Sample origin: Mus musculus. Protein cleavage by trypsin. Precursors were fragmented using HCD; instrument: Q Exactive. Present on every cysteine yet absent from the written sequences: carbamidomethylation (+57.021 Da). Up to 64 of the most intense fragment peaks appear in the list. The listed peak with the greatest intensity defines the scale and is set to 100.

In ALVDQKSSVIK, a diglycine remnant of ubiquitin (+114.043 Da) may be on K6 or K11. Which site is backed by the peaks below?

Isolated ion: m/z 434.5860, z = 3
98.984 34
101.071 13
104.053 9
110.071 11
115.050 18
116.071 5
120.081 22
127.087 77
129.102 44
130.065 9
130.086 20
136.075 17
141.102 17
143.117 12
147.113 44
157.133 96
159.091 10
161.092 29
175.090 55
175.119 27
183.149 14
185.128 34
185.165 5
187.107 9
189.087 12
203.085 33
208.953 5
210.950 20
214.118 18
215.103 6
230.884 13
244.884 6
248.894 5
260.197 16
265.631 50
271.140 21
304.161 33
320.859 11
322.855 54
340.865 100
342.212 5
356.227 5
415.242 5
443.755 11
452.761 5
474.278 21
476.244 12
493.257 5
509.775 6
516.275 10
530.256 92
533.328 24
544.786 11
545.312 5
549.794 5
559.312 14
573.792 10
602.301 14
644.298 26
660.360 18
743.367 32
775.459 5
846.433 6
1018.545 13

K6 bears the modification, and the peptide is ALVDQK[+114.0429]SSVIK. y1 at 147.113, y2 at 260.197 and y5 at 533.328 can be matched with the modification on K6, but not with it on K11.

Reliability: very strong, 99%
Interpreted peaks:
y1 147.11
y2 260.20
y5 533.33
y6 775.46
y8 1018.55
y8(2+) 509.78
y9(2+) 559.31
b2 185.13
y1-H2O 129.10
y1-NH3 130.09
y7-NH3(2+) 443.76
a2 157.13
internal K[+114.0429]SSV 516.28
imm. Q 101.07